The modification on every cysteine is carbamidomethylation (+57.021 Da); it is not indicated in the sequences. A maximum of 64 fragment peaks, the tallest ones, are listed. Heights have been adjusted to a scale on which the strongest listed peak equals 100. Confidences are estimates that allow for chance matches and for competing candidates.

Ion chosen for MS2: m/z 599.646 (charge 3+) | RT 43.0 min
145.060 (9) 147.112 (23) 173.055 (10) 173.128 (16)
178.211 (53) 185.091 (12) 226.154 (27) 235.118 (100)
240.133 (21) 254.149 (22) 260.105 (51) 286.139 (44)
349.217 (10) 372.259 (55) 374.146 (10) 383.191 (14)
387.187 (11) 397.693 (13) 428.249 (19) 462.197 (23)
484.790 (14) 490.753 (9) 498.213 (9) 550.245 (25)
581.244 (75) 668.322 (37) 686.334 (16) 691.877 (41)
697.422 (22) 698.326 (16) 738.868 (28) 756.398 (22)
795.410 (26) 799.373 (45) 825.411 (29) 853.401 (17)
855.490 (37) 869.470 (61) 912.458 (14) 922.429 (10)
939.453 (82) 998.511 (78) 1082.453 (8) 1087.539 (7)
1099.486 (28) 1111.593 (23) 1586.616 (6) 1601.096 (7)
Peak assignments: {"a(2)": 145.060, "y(1)": 147.112, "b(2)": 173.055, "b(3)": 286.139, "y(6) 2+": 349.217, "y(3)": 372.259, "y(9)-H2O 2+": 490.753, "b(7)-H2O": 668.322, "b(7)": 686.334, "y(13) 2+": 691.877, "y(6)": 697.422, "y(14) 2+": 756.398, "y(8)": 869.470, "y(9)": 998.511, "y(10)": 1111.593}
Rank 1: N(deam)GLEGTLIEGDVPEPKK - 98%
Modifications: deamidation on N1
Theoretical neutral mass: 1795.9204 Da
Explained intensity: 35%
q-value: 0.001
Protein match: RNA polymerase-binding protein RbpA (rbpA, A0QZ11)

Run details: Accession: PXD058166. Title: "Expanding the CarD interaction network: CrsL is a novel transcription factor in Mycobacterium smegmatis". Sample origin: Mycolicibacterium smegmatis. Sample conditions: material: cells; genotype: CarD-FLAG; treatment: anhydrotetracycline induction; dose: 1 ng/mL anhydrotetracycline; time: exponential phase (6 h); medium: Middlebrook 7H9 with 0.2% glycerol and 0.05% Tween 80; extract: anti-FLAG immunoprecipitation eluate. enzyme=trypsin. Acquisition details: instrument Orbitrap Fusion Lumos, fragmentation HCD.